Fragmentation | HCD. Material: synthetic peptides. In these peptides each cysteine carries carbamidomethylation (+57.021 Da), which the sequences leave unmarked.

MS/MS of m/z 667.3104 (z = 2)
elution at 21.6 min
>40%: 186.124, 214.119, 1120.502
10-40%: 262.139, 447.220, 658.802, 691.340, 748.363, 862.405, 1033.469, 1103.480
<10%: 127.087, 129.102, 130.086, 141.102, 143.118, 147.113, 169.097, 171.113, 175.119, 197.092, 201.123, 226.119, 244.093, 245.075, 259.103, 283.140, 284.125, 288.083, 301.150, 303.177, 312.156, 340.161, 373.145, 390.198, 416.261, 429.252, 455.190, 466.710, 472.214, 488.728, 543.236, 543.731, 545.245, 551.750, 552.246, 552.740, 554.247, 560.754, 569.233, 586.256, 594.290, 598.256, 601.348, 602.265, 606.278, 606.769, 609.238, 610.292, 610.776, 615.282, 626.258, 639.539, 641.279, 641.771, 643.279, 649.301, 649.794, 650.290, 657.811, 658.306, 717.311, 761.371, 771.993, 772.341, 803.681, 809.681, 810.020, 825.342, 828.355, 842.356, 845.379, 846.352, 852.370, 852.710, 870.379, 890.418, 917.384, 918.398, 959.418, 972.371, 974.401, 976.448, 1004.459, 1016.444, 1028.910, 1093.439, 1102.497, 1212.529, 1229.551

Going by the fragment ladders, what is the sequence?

The precursor at m/z 667.3104 with charge 2+ has a neutral mass of 1332.606 Da.

y series (read from the C-terminus; start 19.018, water plus a proton):
y1 147.113: +128.095 = K
y2 262.139: +115.026 = D
y3 390.198: +128.059 = Q
y4 447.220: +57.022 = G
y5 594.290: +147.070 = F
y6 691.340: +97.050 = P
y7 748.363: +57.023 = G
y8 862.405: +114.042 = N
y9 976.448: +114.043 = N
y10 1033.469: +57.021 = G
y11 1120.502: +87.033 = S
Intact peptide (MH+) less the final y ion: 213.11 = a gap (could be G + R, or N + V, in either order)

Take a proton (1.007) as the start and read the b series from the N-terminus:
b2 214.119: +213.112 = a gap (could be G + R, or N + V, in either order)
b3 301.150: +87.031 = S
b5 472.214: +171.064 = a gap (could be G + N, in either order)
b6 586.256: +114.042 = N
b7 643.279: +57.023 = G

What the steps support is <213.112>SGNNGPFGQDK; they leave the rest open.

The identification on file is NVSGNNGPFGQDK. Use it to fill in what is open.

- NV: calculated 213.111, observed 213.112
Calculated mass 1332.606 Da; observed 1332.606 Da.

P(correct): 0.99
Ions assigned:
1120.50	y(11)
186.12	a(2)
214.12	b(2)
1033.47	y(10)
748.36	y(7)
447.22	y(4)
1103.48	y(11)-NH3
691.34	y(6)
862.41	y(8)
262.14	y(2)
658.80	prec-NH3++
560.75	y(11)++
129.10	y(1)-H2O
976.45	y(9)
658.31	prec-H2O++
552.25	y(11)-NH3++
301.15	b(3)
147.11	y(1)
615.28	a(7)
610.29	y(12)++
1016.44	y(10)-NH3
1102.50	y(11)-H2O
586.26	b(6)
283.14	b(3)-H2O
845.38	y(8)-NH3
594.29	y(5)
569.23	b(6)-NH3
472.21	b(5)
390.20	y(3)
626.26	b(7)-NH3
340.16	b(4)-H2O
551.75	y(11)-H2O++
959.42	y(9)-NH3
455.19	b(5)-NH3
373.15	internal SGNN
244.09	internal QD
870.38	b(9)-NH3
643.28	b(7)
284.13	b(3)-NH3
197.09	b(2)-NH3
488.73	y(9)++
259.10	internal SGN
130.09	y(1)-NH3